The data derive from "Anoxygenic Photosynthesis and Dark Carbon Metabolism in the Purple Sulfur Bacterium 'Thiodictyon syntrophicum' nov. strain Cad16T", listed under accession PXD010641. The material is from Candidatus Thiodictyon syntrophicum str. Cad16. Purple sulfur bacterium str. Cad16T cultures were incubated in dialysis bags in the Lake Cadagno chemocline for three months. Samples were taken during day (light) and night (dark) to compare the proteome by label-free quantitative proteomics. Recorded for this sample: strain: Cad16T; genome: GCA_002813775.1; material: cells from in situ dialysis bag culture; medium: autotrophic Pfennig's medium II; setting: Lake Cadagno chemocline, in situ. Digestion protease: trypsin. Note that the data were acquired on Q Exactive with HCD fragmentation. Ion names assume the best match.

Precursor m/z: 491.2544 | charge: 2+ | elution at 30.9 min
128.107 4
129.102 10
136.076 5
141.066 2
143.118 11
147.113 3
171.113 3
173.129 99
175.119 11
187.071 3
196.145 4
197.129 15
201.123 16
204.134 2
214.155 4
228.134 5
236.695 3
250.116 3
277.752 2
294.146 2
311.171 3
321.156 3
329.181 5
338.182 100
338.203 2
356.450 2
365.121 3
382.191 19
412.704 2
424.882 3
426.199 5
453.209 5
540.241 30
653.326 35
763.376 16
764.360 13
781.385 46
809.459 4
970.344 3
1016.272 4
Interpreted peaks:
175.119,y(1)+ +R
338.182,y(2)+ +Y
453.209,y(3)+ +D
540.241,y(4)+ +S
653.326,y(5)+ +L
781.385,y(6)+ +Q
201.123,b(2)+ +TV
329.181,b(3)+ +Q
321.156,y(2)-NH3+
763.376,y(6)-H2O+
764.360,y(6)-NH3+
382.191,y(6)-H2O++
311.171,b(3)-H2O+
173.129,a(2)+
228.134,internal VQ
136.076,Imm-Y
Putative peptide: TVQLSDYR [very strong]
Calculated monoisotopic mass: 980.4927 Da | Explained intensity: 80% | Bond coverage: 6 of 7 | Protein match: thioredoxin-dependent peroxiredoxin (THSYN_07415, A0A2K8U5G8) | Residues: 21-28 | Taxon: Candidatus Thiodictyon | Order taken from the database: T1-V2